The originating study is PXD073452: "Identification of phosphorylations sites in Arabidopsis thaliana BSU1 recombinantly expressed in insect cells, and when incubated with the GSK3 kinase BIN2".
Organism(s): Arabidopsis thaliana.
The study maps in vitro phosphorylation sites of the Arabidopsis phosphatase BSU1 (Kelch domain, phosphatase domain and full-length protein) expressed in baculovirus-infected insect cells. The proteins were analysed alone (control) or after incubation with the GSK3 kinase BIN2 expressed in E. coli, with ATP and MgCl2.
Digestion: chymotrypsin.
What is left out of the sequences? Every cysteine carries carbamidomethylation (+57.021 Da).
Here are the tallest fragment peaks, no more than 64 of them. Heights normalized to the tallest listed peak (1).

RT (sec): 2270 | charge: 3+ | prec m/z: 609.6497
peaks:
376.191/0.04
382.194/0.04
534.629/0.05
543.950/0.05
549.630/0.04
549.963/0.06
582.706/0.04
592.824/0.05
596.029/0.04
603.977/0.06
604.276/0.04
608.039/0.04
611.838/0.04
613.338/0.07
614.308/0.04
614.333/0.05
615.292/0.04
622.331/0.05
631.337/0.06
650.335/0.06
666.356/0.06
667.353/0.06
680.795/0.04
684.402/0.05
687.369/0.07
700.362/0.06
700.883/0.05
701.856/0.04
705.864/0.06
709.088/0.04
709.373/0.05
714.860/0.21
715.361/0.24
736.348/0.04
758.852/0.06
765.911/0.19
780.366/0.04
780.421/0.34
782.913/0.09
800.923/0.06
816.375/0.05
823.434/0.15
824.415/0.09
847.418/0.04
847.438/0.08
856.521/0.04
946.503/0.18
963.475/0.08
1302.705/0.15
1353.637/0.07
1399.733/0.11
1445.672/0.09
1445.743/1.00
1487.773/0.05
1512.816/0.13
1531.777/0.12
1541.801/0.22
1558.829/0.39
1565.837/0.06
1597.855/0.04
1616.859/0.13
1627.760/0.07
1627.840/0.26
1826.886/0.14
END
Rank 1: DFGSAKQLVKGEANISY [probable, 90%]
Mods: none
Elemental formula: C81H127N21O27
Monoisotopic mass: 1825.9210 Da
Precursor mass error: +3.4 ppm
Intensity explained: 47%
Cleavages seen: 7 of 16
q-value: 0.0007
Precursor neutral mass: 1825.927 Da
Specificity: one end was not made by the enzyme
Residues whose order the peaks leave open: D1-F2, G3-L8, K10-A13
Peak annotations: [(382.194, "y3"), (782.913, "y15^2+"), (847.438, "b8"), (946.503, "b9"), (666.356, "b13^2+"), (1445.743, "b14"), (1558.829, "b15"), (823.434, "b16^2+"), (963.475, "y9-NH3"), (622.331, "b12-NH3^2+"), (714.860, "b14-NH3^2+"), (1541.801, "b15-NH3"), (1627.840, "b16-H2O"), (603.977, "p-NH3^3+"), (715.361, "b14-NH3^2+ M+1")]